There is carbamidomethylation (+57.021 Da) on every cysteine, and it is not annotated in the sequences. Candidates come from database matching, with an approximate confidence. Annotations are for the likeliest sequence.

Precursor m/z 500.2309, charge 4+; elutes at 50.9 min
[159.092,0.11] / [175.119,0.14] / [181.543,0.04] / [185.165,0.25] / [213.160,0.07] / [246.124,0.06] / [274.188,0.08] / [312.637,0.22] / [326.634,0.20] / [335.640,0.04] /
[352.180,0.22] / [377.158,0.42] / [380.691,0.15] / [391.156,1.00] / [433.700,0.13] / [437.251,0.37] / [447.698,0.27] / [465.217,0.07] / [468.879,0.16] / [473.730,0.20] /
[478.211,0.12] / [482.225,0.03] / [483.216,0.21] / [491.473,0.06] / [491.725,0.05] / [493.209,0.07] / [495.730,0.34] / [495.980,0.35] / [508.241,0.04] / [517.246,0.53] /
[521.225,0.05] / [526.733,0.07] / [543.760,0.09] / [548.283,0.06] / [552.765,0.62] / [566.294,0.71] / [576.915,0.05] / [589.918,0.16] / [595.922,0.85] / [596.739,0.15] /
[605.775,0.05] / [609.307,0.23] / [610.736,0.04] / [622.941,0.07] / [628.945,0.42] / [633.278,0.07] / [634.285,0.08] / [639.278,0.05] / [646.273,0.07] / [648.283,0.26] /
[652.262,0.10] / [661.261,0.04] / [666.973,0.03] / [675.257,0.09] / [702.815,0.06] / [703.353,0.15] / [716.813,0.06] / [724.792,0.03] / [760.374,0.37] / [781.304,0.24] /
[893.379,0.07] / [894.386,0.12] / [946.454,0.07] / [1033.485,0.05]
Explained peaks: 595.922 y15(3+); 566.294 y4; 552.765 y9(2+); 517.246 y8(2+); 628.945 y16(3+); 760.374 y6; 437.251 y3; 495.980 precursor-NH3(4+); 495.730 precursor-H2O(4+); 185.165 a2; 781.304 b7; 609.307 y10(2+); 352.180 y5(2+); 473.730 y7(2+); 380.691 y6(2+); 703.353 y5; 175.119 y1; 894.386 b8; 159.092 imm(W); 652.262 b6; 543.760 y9-H2O(2+); 274.188 y2; 893.379 y15(2+); 946.454 y7; 465.217 y7-NH3(2+); 213.160 b2; 716.813 b13(2+); 548.283 y4-H2O; 576.915 y14(3+); 1033.485 y8; 508.241 y8-H2O(2+)
Peptide call: LVGSQEELASWGHEYVR plus a calcium ion in place of two protons (+37.947 Da), site not determined
ID confidence: 90%
Measured neutral mass: 1996.894 Da

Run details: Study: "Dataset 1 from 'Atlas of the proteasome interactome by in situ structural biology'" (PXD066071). The sample was prepared from Homo sapiens. Digestion enzyme: trypsin. Instrument used: Orbitrap Eclipse.